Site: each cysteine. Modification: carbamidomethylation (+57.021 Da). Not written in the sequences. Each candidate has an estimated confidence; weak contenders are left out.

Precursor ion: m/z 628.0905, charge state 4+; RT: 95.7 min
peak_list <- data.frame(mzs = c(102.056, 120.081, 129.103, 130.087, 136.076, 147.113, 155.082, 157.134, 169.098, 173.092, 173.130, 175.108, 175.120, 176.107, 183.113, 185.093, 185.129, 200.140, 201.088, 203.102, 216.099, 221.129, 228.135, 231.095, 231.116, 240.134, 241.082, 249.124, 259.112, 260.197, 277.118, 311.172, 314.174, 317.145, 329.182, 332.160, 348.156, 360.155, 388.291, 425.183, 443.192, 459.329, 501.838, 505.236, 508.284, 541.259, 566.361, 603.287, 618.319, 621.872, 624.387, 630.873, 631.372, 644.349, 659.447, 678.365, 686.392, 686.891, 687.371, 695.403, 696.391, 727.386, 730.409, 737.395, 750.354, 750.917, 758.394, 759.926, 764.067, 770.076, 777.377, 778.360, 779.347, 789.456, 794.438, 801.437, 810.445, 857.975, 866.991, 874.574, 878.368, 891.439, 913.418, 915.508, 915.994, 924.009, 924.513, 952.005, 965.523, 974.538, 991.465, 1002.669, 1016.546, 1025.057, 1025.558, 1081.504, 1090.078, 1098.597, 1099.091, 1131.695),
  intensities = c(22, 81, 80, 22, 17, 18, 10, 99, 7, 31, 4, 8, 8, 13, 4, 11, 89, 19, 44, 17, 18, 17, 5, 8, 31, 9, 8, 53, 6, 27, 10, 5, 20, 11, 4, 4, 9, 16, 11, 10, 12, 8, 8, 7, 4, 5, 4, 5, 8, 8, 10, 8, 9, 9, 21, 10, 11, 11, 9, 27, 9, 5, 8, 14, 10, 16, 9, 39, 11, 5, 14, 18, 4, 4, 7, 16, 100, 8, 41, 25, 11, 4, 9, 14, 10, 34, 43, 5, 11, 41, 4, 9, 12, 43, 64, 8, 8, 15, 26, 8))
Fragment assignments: {"147.113": "y1+ +K", "260.197": "y2+ +L", "388.291": "y3+ +K", "459.329": "y4+ +A", "659.447": "y6+ +SL", "874.574": "y8+ +SK", "1002.669": "y9+ +K", "501.838": "y9++", "1131.695": "y10+ +E", "566.361": "y10++", "630.873": "y11++ +E", "695.403": "y12++ +E", "759.926": "y13++ +E", "810.445": "y14++ +T", "866.991": "y15++ +L", "924.009": "y16++ +N", "974.538": "y17++ +T", "1025.057": "y18++ +T", "1098.597": "y19++ +F", "185.129": "b2+ +IA", "314.174": "b3+ +E", "777.377": "b7+", "129.103": "y1-H2O+", "130.087": "y1-NH3+", "621.872": "y11-H2O++", "686.392": "y12-H2O++", "686.891": "y12-NH3++", "750.917": "y13-H2O++", "801.437": "y14-H2O++", "857.975": "y15-H2O++", "915.508": "y16-NH3++", "965.523": "y17-H2O++", "1016.546": "y18-NH3++", "1090.078": "y19-NH3++", "157.134": "a2+", "173.092": "int AE-CO", "175.108": "int TT-CO", "185.093": "int TT-H2O", "200.140": "int AK", "201.088": "int AE", "203.102": "int TT", "216.099": "int TN", "221.129": "int FT-CO", "228.135": "int NL", "249.124": "int FT", "277.118": "int EF", "311.172": "int TNL-H2O", "317.145": "int TTN", "329.182": "int TNL", "348.156": "int AEF", "102.056": "imm(E)", "120.081": "imm(F)", "631.372": "y11++ M+1", "924.513": "y16++ M+1", "1025.558": "y18++ M+1", "1099.091": "y19++ M+1"}
Likeliest peptide: IAEFTTNLTEEEEKSKSLAKLK, 0.99
Formula: C110H185N27O39; Theoretical neutral mass: 2508.3323 Da; Intensity explained: 79%; Protein: Myosin-9 (MYH9, P35579); Position in protein: 1001-1022; Species: Homo sapiens; Stretches of unproven order: I1-A2, S15-K16, S17-L18

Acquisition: The sample comes from Homo sapiens. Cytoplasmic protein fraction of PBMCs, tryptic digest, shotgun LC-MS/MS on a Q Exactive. Recorded for this sample: material: peripheral blood mononuclear cells; treatment: inflammatory stimulation plus dexamethasone; extract: cytoplasmic proteins. Cleavage enzyme: trypsin. Frag. method: HCD.